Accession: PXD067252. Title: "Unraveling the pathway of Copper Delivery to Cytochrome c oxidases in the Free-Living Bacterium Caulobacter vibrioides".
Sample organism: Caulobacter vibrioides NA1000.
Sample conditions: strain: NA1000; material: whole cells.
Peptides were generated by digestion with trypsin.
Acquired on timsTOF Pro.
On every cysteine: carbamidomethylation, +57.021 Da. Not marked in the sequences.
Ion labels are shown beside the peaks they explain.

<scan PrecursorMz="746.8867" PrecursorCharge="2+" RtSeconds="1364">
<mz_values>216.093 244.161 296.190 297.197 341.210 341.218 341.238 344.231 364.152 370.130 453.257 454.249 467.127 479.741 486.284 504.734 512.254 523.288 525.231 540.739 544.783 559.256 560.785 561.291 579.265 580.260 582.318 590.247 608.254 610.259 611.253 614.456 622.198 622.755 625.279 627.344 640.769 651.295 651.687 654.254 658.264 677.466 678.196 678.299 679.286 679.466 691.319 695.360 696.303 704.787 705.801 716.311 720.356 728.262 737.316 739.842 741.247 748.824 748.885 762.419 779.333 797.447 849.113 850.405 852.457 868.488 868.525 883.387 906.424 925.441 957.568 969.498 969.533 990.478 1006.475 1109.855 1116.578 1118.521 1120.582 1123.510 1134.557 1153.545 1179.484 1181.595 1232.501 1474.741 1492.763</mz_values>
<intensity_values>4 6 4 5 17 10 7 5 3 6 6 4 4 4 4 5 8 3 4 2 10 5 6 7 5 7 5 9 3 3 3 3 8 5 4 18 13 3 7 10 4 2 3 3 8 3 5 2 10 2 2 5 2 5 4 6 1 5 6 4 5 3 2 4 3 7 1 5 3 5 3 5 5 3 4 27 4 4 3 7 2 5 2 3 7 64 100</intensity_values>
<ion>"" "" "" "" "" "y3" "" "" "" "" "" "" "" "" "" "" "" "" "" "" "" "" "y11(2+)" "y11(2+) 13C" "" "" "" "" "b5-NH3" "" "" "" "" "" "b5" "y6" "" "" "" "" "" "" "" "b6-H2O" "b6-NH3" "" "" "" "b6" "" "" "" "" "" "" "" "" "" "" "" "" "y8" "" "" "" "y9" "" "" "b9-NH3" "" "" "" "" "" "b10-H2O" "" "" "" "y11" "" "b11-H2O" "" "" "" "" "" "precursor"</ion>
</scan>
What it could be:
#1 QLMDHAVAGTQPPK, 90%
Formula: C64H105N19O20S
Calculated mass: 1491.7504 Da
Protein's organism: Caulobacter vibrioides